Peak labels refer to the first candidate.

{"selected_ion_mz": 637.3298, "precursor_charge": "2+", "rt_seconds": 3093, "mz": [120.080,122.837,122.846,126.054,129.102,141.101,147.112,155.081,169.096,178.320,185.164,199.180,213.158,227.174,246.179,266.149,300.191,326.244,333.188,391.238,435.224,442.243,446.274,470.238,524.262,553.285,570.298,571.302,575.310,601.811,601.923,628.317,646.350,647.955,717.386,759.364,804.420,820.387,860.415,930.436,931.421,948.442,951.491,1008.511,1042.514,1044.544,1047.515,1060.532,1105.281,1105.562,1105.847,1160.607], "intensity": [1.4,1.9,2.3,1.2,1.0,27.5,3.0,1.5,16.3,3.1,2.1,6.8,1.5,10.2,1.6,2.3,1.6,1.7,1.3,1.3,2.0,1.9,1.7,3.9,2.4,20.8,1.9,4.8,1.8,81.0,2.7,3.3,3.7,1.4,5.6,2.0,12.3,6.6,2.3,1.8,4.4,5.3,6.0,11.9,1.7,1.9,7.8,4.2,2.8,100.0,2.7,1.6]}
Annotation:
y3 +ASR: 333.188
y4 +L: 446.274
y5 +E: 575.310
y6 +A: 646.350
y7 +A: 717.386
y8 +S: 804.420
y9 +F: 951.491
y10 +G: 1008.511
y11 +P: 1105.562
y11^2+: 553.285
y12^2+ +P: 601.811
b2 +AP: 169.096
b3 +P: 266.149
b5 +GF: 470.238
a2: 141.101
a5: 442.243
internal PG: 155.081
imm F: 120.080
First choice: APPGFSAAELASR
Confidence in the match: 99%
Formula: C56H88N16O18 | Precursor mass error: -0.9 ppm | Explained intensity: 74% | Backbone bonds with an ion: 10 of 12 | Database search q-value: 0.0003 | Measured neutral mass: 1272.645 Da | Stretches of unproven order: A11-R13

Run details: The study covers Yarrowia lipolytica and Rhodotorula toruloides. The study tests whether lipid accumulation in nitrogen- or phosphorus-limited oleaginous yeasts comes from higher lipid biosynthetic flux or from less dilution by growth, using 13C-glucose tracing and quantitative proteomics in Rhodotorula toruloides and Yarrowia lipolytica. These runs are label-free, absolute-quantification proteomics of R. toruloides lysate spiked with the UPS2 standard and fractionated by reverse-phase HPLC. Experimental condition: strain: IFO0880; material: cells; method: label-free data-dependent acquisition, Orbitrap Fusion Lumos. Digestion enzyme: trypsin. Fragmentation mode: HCD.